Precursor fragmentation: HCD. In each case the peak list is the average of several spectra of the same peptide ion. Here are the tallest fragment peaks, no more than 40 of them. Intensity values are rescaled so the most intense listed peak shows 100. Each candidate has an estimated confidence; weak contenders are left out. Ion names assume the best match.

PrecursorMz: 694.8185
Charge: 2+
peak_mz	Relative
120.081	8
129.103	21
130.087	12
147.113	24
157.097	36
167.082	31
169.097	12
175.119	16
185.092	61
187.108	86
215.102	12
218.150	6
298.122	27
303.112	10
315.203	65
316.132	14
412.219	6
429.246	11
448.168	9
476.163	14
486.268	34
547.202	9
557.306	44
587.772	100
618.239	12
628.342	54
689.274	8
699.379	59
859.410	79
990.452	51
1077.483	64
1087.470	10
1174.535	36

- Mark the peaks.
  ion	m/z
y1-H2O	129.103
y1-NH3	130.087
y1	147.113
int(PS-CO)	157.097
int(PS-H2O)	167.082
int(PA)	169.097
int(PS)	185.092
a2	187.108
b2	215.102
y2	218.150
int(PSM-H2O)	298.122
int(C(+57.02)AA)	303.112
y3	315.203
int(PSM)	316.132
y4-NH3	412.219
y4	429.246
int(PSMC(+57.02))	476.163
y5	486.268
int(PSMC(+57.02)A)	547.202
y6	557.306
y12^2	587.772
int(PSMC(+57.02)AA)	618.239
y7	628.342
y8	699.379
y9	859.410
y10	990.452
y11	1077.483
y12	1174.535

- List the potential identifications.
  1. DVPSMC(+57.02)AAAGNPAK (prob. 0.99)

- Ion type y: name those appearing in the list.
  y1, y2, y3, y4, y5, y6, y7, y8, y9, y10, y11 and y12.

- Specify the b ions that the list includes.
  b2.